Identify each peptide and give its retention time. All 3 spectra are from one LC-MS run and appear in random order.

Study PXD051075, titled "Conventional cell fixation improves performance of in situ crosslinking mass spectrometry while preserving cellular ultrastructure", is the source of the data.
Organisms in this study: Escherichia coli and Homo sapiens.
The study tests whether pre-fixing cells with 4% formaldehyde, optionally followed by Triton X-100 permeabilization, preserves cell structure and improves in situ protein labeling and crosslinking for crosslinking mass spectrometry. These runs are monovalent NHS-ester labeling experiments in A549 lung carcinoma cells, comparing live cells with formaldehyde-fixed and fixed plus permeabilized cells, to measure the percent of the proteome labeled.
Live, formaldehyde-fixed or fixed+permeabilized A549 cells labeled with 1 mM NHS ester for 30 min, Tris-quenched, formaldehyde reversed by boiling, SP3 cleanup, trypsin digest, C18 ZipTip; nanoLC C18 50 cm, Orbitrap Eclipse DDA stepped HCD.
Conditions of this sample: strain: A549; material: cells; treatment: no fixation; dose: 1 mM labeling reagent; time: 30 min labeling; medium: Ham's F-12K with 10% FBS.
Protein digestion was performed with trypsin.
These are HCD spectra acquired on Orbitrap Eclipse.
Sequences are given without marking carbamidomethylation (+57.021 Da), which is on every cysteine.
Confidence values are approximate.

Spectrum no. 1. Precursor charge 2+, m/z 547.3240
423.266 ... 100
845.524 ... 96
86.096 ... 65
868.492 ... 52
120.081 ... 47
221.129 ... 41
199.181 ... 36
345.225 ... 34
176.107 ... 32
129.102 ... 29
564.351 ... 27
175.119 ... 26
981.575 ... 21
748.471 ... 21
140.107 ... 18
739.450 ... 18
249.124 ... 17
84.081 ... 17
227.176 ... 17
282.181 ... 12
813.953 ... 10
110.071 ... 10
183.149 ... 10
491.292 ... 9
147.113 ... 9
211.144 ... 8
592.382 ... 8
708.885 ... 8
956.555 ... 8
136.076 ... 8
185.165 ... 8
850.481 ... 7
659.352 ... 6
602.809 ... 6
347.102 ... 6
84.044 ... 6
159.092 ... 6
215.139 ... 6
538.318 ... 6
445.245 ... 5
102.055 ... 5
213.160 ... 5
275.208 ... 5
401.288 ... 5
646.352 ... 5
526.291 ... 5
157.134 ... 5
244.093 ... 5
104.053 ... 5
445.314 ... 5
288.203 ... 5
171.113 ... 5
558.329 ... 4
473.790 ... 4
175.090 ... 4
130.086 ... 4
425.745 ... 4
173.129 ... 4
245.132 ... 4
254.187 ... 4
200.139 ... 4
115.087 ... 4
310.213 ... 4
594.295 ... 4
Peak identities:
175.119 → y_1
288.203 → y_2
401.288 → y_3
564.351 → y_4
748.471 → y_5
845.524 → y_6
423.266 → y_6²⁺
473.790 → y_7²⁺
249.124 → b_2
221.129 → a_2
538.318 → parent-H2O²⁺
199.181 → int. IL-CO
227.176 → int. IL
254.187 → int. PK[+56.0262]-CO
282.181 → int. PK[+56.0262]
445.245 → int. PK[+56.0262]Y
558.329 → int. PK[+56.0262]YI
86.096 → imm L/I
120.081 → imm F
136.076 → imm Y
Top candidate: FTPK[+56.0262]YILR
Est. probability: 90%
RT (min): 99.9

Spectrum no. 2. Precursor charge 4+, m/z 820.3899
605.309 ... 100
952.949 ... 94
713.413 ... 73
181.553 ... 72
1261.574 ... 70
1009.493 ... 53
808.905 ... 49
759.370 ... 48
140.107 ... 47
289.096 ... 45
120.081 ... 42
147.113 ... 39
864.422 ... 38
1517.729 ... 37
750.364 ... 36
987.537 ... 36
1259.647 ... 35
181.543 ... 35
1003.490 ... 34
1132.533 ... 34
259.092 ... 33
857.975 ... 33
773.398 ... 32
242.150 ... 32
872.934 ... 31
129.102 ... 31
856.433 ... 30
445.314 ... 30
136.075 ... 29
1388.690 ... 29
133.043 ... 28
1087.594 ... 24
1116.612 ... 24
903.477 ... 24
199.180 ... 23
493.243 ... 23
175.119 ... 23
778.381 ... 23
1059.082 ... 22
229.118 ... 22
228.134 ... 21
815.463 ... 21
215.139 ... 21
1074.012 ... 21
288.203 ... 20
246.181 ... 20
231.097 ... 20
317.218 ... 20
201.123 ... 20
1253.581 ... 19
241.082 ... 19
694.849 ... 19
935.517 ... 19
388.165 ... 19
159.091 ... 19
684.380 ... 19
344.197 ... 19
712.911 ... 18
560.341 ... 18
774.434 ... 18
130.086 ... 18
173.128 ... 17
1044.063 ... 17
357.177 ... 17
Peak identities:
147.113 → y_1
246.181 → y_2
317.218 → y_3
445.314 → y_4
560.341 → y_5
774.434 → y_7
903.477 → y_8
1087.594 → y_9
1259.647 → y_11
1388.690 → y_12
694.849 → y_12²⁺
1517.729 → y_13
759.370 → y_13²⁺
808.905 → y_14²⁺
872.934 → y_15²⁺
952.949 → y_16²⁺
1009.493 → y_17²⁺
1074.012 → y_18²⁺
1253.581 → y_21²⁺
344.197 → b_3
605.309 → b_5
773.398 → b_7
1003.490 → b_9
1132.533 → b_10
1261.574 → b_11
129.102 → y_1-H2O
130.086 → y_1-NH3
750.364 → y_13-H2O²⁺
864.422 → y_15-NH3²⁺
856.433 → b_8-H2O
201.123 → int. VE-CO
228.134 → int. QV
229.118 → int. VE
231.097 → int. TE
241.082 → int. EE-H2O
259.092 → int. EE
289.096 → int. CQ
357.177 → int. QVE
388.165 → int. CQV
120.081 → imm F
133.043 → imm C(cam)
Top candidate: FPVFNPATEEELCQVEEGDK[+56.0262]EDVDKAVK
Est. probability: 85%
Alternatives: anything else, probability 15%
RT (min): 162.2

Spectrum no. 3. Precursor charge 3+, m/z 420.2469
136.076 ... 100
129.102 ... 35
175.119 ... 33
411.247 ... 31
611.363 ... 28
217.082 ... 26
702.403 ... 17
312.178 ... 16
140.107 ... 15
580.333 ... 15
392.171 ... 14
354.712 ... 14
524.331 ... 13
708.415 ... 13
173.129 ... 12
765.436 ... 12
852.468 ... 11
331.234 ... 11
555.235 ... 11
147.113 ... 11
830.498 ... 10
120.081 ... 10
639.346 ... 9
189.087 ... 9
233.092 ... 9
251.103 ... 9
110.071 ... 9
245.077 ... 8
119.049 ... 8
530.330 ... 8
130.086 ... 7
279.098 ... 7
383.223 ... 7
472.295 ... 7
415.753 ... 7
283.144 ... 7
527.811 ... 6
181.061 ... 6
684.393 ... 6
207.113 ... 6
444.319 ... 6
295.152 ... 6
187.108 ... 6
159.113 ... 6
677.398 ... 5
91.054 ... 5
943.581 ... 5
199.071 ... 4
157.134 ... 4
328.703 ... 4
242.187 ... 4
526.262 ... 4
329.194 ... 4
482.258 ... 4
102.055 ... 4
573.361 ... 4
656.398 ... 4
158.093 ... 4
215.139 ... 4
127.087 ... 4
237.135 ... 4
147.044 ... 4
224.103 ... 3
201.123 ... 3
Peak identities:
147.113 → y_1
331.234 → y_2
444.319 → y_3
573.361 → y_4
702.403 → y_5
830.498 → y_6
415.753 → y_6²⁺
943.581 → y_7
472.295 → y_7²⁺
580.333 → y_9²⁺
187.108 → b_2
129.102 → y_1-H2O
130.086 → y_1-NH3
684.393 → y_5-H2O
527.811 → y_8-H2O²⁺
159.113 → a_2
102.055 → imm E
Top candidate: VSELKEELK[+56.0262]K
Est. probability: 90%
RT (min): 44.8